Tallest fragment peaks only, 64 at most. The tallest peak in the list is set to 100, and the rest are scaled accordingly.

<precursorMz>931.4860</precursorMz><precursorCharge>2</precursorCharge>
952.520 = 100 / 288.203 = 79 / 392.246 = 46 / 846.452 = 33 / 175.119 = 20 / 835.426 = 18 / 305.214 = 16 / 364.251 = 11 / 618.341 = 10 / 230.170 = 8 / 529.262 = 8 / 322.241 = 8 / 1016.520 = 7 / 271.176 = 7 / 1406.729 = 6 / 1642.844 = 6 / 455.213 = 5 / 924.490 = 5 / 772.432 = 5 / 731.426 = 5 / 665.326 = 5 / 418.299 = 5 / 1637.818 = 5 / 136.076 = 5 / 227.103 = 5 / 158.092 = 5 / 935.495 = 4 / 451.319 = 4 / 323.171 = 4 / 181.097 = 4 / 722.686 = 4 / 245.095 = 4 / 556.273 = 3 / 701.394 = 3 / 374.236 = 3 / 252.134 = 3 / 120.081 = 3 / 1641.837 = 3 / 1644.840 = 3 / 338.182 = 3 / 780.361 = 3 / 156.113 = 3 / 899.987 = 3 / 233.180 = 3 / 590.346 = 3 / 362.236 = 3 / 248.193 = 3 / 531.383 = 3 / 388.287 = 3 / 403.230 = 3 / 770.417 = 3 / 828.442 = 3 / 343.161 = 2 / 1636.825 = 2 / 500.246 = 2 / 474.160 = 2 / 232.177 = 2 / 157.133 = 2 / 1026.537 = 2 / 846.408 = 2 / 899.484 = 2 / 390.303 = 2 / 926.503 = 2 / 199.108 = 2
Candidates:
* (+304.21)-SPELDPM(+15.99)AALNDIR: near certain, 99%
PTMs: a TMTpro tag on the N-terminus and oxidation on M7; Elemental formula: C73[13C]7H133N19[15N]2O27S; Precursor error: -0.1 ppm; Share of listed intensity explained: 72%; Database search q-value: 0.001; Precursor neutral mass: 1860.957 Da
Ion assignments:
y1-NH3: 158.092
y1: 175.119
int(PE-CO): 199.108
int(PE): 227.103
int(PM(+15.99)): 245.095
y2-NH3: 271.176
y2: 288.203
cleaved tag: 305.214
int(LND): 343.161
a1: 364.251
b1: 392.246
y3: 403.230
int(PELD): 455.213
y4-NH3: 500.246
a3: 590.346
b3: 618.341
y6: 701.394
b4: 731.426
y7: 772.432
b5-H2O: 828.442
b5: 846.452
precursor-CH4SO 2+: 899.484
precursor-CH4SO 2+ isotope: 899.987
y9-CH4SO: 952.520
y9: 1016.520
b7-CH4SO: 1026.537
y13-CH4SO: 1406.729

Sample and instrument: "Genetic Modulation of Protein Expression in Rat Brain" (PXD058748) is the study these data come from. Sample: Rattus norvegicus. The protease here was trypsin. For these measurements the instrument was Orbitrap Fusion and fragmentation was done by HCD.